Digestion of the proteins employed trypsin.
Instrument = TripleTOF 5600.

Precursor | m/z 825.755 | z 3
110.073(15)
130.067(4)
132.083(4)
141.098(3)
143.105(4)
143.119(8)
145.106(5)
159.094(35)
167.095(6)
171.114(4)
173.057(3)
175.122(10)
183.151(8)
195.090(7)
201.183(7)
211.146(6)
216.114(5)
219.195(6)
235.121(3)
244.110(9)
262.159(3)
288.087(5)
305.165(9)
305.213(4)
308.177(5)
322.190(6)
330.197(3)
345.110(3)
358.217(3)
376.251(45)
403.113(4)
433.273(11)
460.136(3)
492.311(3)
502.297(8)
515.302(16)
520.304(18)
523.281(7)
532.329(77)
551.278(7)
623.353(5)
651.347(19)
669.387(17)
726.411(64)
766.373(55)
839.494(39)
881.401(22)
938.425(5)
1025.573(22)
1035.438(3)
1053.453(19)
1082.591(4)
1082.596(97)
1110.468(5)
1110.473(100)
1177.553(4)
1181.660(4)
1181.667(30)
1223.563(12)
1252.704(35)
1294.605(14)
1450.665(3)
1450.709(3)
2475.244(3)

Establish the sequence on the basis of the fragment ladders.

The 3+ precursor ion, m/z 825.755, has neutral mass 2474.243 Da.

y series, C-terminal end first, starting from the mass of water plus a proton (19.018):
y1 175.122: +156.104 = R
y2 322.190: +147.068 = F
y4 532.329: +210.139 = tentatively L/I + P, order unknown
y5 669.387: +137.058 = H
y6 726.411: +57.024 = G
y7 839.494: +113.083 = L/I
y8 1025.573: +186.079 = W
y9 1082.591: +57.018 = G
y10 1181.660: +99.069 = V
y11 1252.704: +71.044 = A
Spacing between the final y ion and MH+: 1222.55 = a gap, not read here

Starting from a proton (1.007), the b series reads from the N-terminus:
b1 376.251: +375.244 = A with the terminal +304.21
b2 433.273: +57.022 = G
b3 520.304: +87.031 = S
b4 651.347: +131.043 = M
b5 766.373: +115.026 = D
b6 881.401: +115.028 = tentatively D
b7 938.425: +57.024 = G
b8 1053.453: +115.028 = D
b9 1110.468: +57.015 = G
b10 1223.563: +113.095 = L/I
b11 1294.605: +71.042 = A

Partial sequence: (+304.21)-AGSMD<115.028>GDGLAVGWLGH<210.139>FR. Mass does not tell L from I, so L stands for either.

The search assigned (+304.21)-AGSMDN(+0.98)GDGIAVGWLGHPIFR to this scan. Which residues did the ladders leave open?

Gap 115.028 -> N(+0.98) (115.027)
Gap 210.139 -> PI (210.137)
The whole peptide comes to 2474.232 Da, against 2474.243 measured.

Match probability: 99%
What each peak is: {"y1": 175.122, "y2": 322.190, "y4": 532.329, "y5": 669.387, "y6": 726.411, "y7": 839.494, "y8": 1025.573, "y9": 1082.591, "y10": 1181.660, "y11": 1252.704, "b1": 376.251, "b2": 433.273, "b3": 520.304, "b4": 651.347, "b5": 766.373, "b6": 881.401, "b7": 938.425, "b8": 1053.453, "b9": 1110.468, "b10": 1223.563, "b11": 1294.605, "b13": 1450.665, "y2-17": 305.165, "y4-17": 515.302, "b3-18": 502.297, "b8-18": 1035.438, "a3": 492.311, "a4": 623.353, "prec": 2475.244, "int GI-28": 143.119, "int GH-28": 167.095, "int GI": 171.114, "int N(+0.98)G": 173.057, "int PI-28": 183.151, "int GH": 195.090, "int PI": 211.146, "int GW-28": 216.114, "int HP": 235.121, "int GW": 244.110, "int DN(+0.98)G": 288.087, "int PIF": 358.217, "int DN(+0.98)GD": 403.113, "Imm-H": 110.073, "Imm-W": 159.094, "intact tag": 305.213}